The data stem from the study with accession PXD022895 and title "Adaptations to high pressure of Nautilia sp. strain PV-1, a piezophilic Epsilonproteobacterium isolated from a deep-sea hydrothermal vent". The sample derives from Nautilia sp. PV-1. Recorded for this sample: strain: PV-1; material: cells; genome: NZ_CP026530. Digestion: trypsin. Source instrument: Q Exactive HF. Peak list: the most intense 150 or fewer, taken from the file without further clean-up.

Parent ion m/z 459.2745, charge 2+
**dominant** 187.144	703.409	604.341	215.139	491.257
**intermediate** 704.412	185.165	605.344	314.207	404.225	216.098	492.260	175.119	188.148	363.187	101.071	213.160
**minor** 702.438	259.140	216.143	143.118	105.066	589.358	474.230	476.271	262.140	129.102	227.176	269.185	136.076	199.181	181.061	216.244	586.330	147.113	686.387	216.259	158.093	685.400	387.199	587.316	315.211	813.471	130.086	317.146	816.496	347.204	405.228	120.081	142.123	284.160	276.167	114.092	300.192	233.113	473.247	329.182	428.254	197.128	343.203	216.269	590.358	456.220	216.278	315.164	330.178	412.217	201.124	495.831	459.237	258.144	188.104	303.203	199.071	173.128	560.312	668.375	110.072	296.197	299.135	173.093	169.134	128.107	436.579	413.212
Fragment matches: 187.144 is a2, 703.409 is y7, 604.341 is y6, 215.139 is b2, 491.257 is y5, 704.412 is y7 iso1, 185.165 is int LV-CO, 605.344 is y6 iso1, 314.207 is b3, 404.225 is y4, 216.098 is int SGA, 492.260 is y5 iso1, 175.119 is y1, 188.148 is a2 iso1, 213.160 is int LV, 259.140 is y2-NH3, 216.143 is b2 iso1, 474.230 is y5-NH3, 586.330 is y6-H2O, 686.387 is y7-NH3, 158.093 is y1-NH3, 685.400 is y7-H2O, 387.199 is y4-NH3, 587.316 is y6-NH3, 315.211 is b3 iso1, 317.146 is int SGAT, 816.496 is y8, 347.204 is y3, 405.228 is y4 iso1, 276.167 is y2, 300.192 is int VIS, 473.247 is y5-H2O, 329.182 is int ISGA, 197.128 is b2-H2O, 343.203 is y7-H2O^2, 330.178 is y3-NH3, 201.124 is int IS, 258.144 is int ISG, 173.128 is int IS-CO, 296.197 is b3-H2O, 173.093 is int AT
Candidate: TLVISGATR
Conf.: 0.99
Not ruled out: none close
Chemical formula: C39H72N12O13 | Calculated monoisotopic mass: 916.5342 Da | Precursor error: +0.3 ppm | Matched intensity: 88% | Bonds covered: 8 of 8 | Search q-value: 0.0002 | Observed mass: 916.534 Da | Order not shown by the fragments: none